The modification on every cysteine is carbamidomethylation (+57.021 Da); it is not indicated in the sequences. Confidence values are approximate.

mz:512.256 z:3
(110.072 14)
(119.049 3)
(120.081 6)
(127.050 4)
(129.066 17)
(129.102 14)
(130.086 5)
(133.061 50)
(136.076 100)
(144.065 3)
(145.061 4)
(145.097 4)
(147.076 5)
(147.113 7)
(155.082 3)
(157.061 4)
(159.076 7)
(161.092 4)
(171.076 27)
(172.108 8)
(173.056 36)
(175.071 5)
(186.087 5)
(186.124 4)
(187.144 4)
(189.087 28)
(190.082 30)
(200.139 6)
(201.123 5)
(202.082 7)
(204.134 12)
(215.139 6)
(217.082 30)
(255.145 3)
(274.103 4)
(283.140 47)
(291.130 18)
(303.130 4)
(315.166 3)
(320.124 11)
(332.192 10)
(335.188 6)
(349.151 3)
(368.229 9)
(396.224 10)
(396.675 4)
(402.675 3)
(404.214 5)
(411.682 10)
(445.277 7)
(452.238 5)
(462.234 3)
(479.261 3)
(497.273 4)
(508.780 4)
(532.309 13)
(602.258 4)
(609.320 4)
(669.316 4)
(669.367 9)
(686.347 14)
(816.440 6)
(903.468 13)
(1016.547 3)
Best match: TDTSNLSFHSLGAGK
Probability: 99%
Elemental formula: C65H103N19O24
Calculated mass: 1533.7423 Da
Protein: Helix-turn-helix domain-containing protein (HA285_04210, A0A7J4MVZ3)
Protein positions: 94-108
Protein's organism: Methanothermobacter thermautotrophicus
Order not shown by the fragments: T1-D2, S4-N5, G12-A13
Matched peaks: 147.113: y1, 204.134: y2, 332.192: y4, 445.277: y5, 532.309: y6, 669.367: y7, 335.188: y7^2+, 816.440: y8, 903.468: y9, 452.238: y9^2+, 1016.547: y10, 508.780: y10^2+, 609.320: y12^2+, 217.082: b2, 129.102: y1-H2O, 130.086: y1-NH3, 186.124: y2-H2O, 315.166: y4-NH3, 189.087: a2, 186.087: int(GAG), 303.130: int(TSN), 462.234: int(NLSF), 110.072: Imm-H, 120.081: Imm-F

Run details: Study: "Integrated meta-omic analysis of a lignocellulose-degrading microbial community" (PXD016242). Enzyme used for proteolysis: trypsin. Fragmentation by HCD; spectra measured on Q Exactive.